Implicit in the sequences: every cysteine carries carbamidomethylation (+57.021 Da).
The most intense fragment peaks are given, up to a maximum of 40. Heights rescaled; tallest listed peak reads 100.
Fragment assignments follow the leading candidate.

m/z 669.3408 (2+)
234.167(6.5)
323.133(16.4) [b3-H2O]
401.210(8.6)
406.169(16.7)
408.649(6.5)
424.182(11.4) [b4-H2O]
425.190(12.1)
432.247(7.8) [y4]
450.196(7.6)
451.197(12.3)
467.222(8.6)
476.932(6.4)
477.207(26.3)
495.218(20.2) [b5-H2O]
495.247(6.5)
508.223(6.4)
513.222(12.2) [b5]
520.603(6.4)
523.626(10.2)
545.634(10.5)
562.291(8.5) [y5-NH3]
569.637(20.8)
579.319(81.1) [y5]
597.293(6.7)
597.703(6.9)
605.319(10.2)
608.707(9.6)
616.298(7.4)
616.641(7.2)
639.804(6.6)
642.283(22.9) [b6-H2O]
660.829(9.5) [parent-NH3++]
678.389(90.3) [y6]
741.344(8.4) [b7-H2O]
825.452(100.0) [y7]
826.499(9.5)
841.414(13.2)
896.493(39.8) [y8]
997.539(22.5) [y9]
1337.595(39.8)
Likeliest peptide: EPNTAFVFSIGR [90%]
PTMs: none; Explained intensity: 61%; Bonds covered: 6 of 11; Protein: Serpin E3 (SERPINE3, A6QQ92); Protein positions: 383-394; Species: Bos taurus; Measured neutral mass: 1336.667 Da

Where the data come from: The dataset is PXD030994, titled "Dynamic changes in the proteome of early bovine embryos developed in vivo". The sample is from Bos taurus. The sample: strain: Holstein (donor dams); material: pooled embryos; setting: developed in vivo; time: blastocyst. Digestion enzyme: trypsin. Spectra from timsTOF Pro.